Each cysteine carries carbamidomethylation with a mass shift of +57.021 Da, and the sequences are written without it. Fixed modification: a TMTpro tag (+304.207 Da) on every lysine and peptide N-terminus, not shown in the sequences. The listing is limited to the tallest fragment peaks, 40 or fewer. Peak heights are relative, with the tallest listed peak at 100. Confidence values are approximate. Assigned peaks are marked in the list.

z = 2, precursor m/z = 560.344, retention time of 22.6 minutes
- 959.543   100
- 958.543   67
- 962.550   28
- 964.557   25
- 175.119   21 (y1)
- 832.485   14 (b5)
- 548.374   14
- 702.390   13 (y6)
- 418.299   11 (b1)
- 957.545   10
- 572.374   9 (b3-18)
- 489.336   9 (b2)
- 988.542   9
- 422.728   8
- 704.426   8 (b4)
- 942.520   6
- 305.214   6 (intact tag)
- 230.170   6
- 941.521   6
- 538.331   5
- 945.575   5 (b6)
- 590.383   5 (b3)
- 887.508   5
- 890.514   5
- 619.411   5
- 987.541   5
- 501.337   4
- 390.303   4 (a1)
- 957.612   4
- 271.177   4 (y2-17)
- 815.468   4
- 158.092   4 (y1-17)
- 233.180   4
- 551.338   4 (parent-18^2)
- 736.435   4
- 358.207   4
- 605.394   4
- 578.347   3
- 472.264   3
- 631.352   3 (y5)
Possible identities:
* IATNQLR | very strong
PTMs: only the fixed ones | Chemical formula: C42[13C]7H87N13[15N]2O14 | Matched intensity: 26% | Bond coverage: 6 of 6 | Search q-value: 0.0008 | Source protein: Ras-specific guanine nucleotide-releasing factor 2 (Rasgrf2, P70392) | Organism: Mus musculus | Measured neutral mass: 1118.673 Da

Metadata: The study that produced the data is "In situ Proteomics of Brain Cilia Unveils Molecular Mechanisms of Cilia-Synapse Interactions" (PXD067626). The sample was sourced from Mus musculus. Recorded for this sample: extract: streptavidin-enriched biotinylated proteins; fraction: fraction 8. Enzymatic digestion was performed using trypsin. The fragments were produced by HCD.